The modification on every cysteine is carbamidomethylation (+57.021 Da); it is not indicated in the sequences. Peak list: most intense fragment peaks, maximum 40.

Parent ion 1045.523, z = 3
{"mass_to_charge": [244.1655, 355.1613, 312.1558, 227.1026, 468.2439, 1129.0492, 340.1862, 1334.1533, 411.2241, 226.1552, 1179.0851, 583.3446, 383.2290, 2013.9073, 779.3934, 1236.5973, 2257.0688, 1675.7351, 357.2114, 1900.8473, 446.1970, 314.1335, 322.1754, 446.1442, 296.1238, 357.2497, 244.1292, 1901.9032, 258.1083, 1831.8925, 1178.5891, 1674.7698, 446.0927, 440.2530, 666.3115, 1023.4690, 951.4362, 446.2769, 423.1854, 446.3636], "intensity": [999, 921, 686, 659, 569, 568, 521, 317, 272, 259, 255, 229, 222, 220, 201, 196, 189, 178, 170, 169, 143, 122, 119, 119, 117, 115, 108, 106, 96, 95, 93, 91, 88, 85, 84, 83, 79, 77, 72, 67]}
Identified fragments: {"y2": 244.1655, "internal PEQ": 355.1613, "internal PVD": 312.1558, "internal PE": 227.1026, "b4": 468.2439, "y20^2+": 1129.0492, "b3": 340.1862, "y24^2+": 1334.1533, "internal PVDV": 411.2241, "y2-H2O": 226.1552, "y21^2+ isotope": 1179.0851, "y5": 583.3446, "b7": 779.3934, "internal PSE": 314.1335, "b3-H2O": 322.1754, "internal PSE-H2O": 296.1238, "y3": 357.2497, "internal EQ": 258.1083, "y21^2+": 1178.5891, "a4": 440.2530, "internal PEQPVD": 666.3115}
ID: LPEQPVDVPSEIADSSM(+31.99)TRPQELPELPK
Match confidence: less likely, 35%
Close rivals: nothing close

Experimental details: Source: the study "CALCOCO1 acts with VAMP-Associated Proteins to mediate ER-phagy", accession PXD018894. The sample was sourced from Homo sapiens. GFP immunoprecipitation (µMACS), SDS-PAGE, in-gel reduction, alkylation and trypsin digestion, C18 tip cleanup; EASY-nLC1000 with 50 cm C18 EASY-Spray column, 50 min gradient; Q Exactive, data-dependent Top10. Sample conditions: strain: Flp-In T-REx HEK293; material: cell lysate; genotype: stable expression of EGFP-CALCOCO1; treatment: bait: EGFP-CALCOCO1; extract: GFP immunoprecipitate. Cleaved with trypsin. Fragment spectra were generated by HCD and measured on Q Exactive.